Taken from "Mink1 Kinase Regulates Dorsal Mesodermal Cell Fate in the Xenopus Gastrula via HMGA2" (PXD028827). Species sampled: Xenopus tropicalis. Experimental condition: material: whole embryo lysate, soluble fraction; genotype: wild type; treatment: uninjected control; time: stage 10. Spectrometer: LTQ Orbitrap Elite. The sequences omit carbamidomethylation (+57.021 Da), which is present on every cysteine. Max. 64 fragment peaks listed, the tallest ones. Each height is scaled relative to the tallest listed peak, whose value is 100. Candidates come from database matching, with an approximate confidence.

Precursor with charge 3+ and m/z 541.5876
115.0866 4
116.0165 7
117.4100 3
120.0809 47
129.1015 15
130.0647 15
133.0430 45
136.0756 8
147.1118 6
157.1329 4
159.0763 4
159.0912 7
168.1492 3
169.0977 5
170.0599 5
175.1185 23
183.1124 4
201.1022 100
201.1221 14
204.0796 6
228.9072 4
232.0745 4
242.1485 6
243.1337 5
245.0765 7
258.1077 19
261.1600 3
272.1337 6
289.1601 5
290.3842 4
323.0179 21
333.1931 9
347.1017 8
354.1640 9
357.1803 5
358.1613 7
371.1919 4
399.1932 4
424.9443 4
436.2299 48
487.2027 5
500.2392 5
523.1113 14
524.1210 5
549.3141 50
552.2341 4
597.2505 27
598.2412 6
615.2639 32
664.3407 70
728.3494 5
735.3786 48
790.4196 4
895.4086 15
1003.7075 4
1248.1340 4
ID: QELEDLCADLFNR, probability 99%
Mods: only the fixed ones; Calculated monoisotopic mass: 1621.7406 Da; Error: +0.2 ppm; Intensity explained: 63%; Cleavages seen: 11 of 12; Protein match: Hypoxia up-regulated protein 1 (hyou1, Q0VA61); Location: 334-346; Order not fixed by the main ion series: Q1-E2
Peak annotations: {"120.08": "imm. F", "133.04": "imm. C(cam)", "175.12": "y1", "204.08": "internal-CA-CO", "232.07": "internal-CA", "243.13": "internal-EL", "245.08": "internal-ED", "258.11": "b2", "261.16": "internal-LF", "272.13": "y2-NH3", "289.16": "y2", "347.10": "internal-CAD", "354.16": "b3-NH3", "358.16": "internal-LED", "371.19": "b3", "436.23": "y3", "487.20": "internal-ELED", "500.24": "b4", "549.31": "y4", "597.25": "b5-H2O", "598.24": "b5-NH3", "615.26": "b5", "664.34": "y5", "728.35": "b6", "735.38": "y6", "895.41": "y7"}